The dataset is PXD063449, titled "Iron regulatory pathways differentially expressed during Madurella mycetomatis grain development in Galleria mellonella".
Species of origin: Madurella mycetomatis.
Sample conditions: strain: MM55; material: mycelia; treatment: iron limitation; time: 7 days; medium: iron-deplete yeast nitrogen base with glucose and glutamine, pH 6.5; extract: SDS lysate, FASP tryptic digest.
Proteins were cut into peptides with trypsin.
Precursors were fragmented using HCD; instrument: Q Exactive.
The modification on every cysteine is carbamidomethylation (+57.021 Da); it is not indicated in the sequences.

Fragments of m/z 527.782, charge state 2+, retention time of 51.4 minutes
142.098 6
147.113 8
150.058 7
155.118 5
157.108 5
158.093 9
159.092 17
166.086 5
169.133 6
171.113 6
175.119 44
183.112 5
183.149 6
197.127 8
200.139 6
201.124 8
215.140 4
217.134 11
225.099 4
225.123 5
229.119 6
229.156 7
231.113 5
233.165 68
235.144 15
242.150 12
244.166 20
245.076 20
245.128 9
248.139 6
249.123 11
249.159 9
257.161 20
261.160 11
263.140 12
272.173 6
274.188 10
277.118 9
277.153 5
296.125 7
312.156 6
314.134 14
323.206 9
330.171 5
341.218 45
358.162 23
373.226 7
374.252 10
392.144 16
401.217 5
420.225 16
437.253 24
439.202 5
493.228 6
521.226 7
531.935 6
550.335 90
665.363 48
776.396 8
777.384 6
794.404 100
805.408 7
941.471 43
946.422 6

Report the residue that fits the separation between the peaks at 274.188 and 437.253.
The gap amounts to 163.065; the matching residue is tyrosine (Y) at residue mass 163.063.

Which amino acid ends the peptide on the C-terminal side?
Arginine, i.e. R.

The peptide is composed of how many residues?
The peptide has 8 residues.

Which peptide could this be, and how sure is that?
LFEDIYVR
Estimated confidence: 0.99
Lower-ranked matches: none found

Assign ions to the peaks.
m/z 157.108: y1-H2O
m/z 158.093: y1-NH3
m/z 175.119: y1
m/z 201.124: internal DI-CO
m/z 229.119: internal DI
m/z 233.165: a2
m/z 235.144: internal YV-CO
m/z 245.076: internal ED
m/z 249.123: internal FE-CO
m/z 249.159: internal IY-CO
m/z 257.161: y2-NH3
m/z 261.160: b2
m/z 263.140: internal YV
m/z 274.188: y2
m/z 277.118: internal FE
m/z 277.153: internal IY
m/z 358.162: internal EDI
m/z 392.144: internal FED
m/z 420.225: y3-NH3
m/z 437.253: y3
m/z 521.226: internal EDIY
m/z 550.335: y4
m/z 665.363: y5
m/z 776.396: y6-H2O
m/z 777.384: y6-NH3
m/z 794.404: y6
m/z 941.471: y7

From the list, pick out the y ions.
y1, y2, y3, y4, y5, y6 and y7.

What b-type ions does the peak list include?
b2.